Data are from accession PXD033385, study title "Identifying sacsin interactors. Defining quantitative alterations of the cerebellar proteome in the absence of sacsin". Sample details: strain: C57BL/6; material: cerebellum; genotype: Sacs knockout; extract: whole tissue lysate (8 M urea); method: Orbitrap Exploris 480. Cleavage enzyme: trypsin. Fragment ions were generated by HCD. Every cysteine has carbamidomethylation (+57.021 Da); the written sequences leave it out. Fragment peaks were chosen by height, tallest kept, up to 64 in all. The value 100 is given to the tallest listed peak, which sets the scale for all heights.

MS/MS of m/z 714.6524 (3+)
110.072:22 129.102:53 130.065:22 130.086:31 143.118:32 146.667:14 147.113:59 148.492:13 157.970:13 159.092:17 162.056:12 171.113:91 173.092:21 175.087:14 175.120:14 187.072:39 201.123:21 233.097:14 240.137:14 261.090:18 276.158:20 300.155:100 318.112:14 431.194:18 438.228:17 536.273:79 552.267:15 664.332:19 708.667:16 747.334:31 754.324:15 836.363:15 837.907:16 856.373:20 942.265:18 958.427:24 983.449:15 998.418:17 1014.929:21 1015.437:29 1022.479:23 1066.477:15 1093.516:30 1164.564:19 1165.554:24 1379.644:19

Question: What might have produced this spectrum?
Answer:
#1 LGEMW(+31.99)NNTAADDKQPYEK (confidence 90%)

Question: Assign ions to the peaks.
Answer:
- y1-H2O, 129.102
- y1-NH3, 130.086
- a2, 143.118
- y1, 147.113
- immonium W, 159.092
- b2, 171.113
- internal TA, 173.092
- internal GE, 187.072
- internal EM-CO, 233.097
- internal EM, 261.090
- y2, 276.158
- b3, 300.155
- internal GEM, 318.112
- b4, 431.194
- y4, 536.273
- y5, 664.332
- y13 2+, 747.334
- y14 2+, 856.373
- b17 2+, 998.418
- y17 2+, 1014.929
- y17 2+ isotope, 1015.437
- y8, 1022.479
- y9, 1093.516
- y10, 1164.564
- y12, 1379.644

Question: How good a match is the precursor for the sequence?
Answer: Theory gives m/z 714.6530; the error is then -0.8 ppm.

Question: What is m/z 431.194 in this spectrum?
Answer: m/z 431.194 is b4: the first 4 residues (LGEM), charge 1+.

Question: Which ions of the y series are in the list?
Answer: y1, y2, y4, y5, y8, y9, y10, y12, y13, y14 and y17.